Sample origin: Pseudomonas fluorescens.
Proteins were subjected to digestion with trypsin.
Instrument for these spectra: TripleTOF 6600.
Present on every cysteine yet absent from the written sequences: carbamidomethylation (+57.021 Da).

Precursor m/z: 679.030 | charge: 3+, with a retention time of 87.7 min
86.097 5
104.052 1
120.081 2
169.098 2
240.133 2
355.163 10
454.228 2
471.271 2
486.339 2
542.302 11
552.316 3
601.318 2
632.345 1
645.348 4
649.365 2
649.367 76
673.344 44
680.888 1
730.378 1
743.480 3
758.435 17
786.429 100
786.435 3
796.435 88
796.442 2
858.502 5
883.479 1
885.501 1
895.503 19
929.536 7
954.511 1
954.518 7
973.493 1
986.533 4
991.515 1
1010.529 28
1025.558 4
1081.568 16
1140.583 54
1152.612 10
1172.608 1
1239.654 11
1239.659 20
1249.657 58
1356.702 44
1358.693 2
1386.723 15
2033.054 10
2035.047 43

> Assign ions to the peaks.
552.316 is y4+ | 649.367 is y5+ | 796.435 is y6+ | 895.503 is y7+ | 1010.529 is y8+ | 1081.568 is y9+ | 1152.612 is y10+ | 1249.657 is y11+ | 471.271 is b4+ | 542.302 is b5+ | 673.344 is b6+ | 786.429 is b7+ | 883.479 is b8+ | 954.518 is b9+ | 1025.558 is b10+ | 1140.583 is b11+ | 1239.654 is b12+ | 1386.723 is b13+ | 632.345 is y5-NH3+ | 645.348 is a6+ | 758.435 is a7+ | 169.098 is int(PA) | 240.133 is int(PAA) | 355.163 is int(PAAD) | 454.228 is int(PAADV) | 86.097 is imm(L/I) | 104.052 is imm(M) | 120.081 is imm(F)

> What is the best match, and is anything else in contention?
RSVQAMLPAADVFPYTIR (99%)
Likely interfering peptide: DKPTFTTVTLADGSLVIVR, charge 3, m/z 678.38; its peaks: 486.339 is y4+ | 743.480 is y7+ | 858.502 is y8+ | 929.536 is y9+ | 991.515 is b9+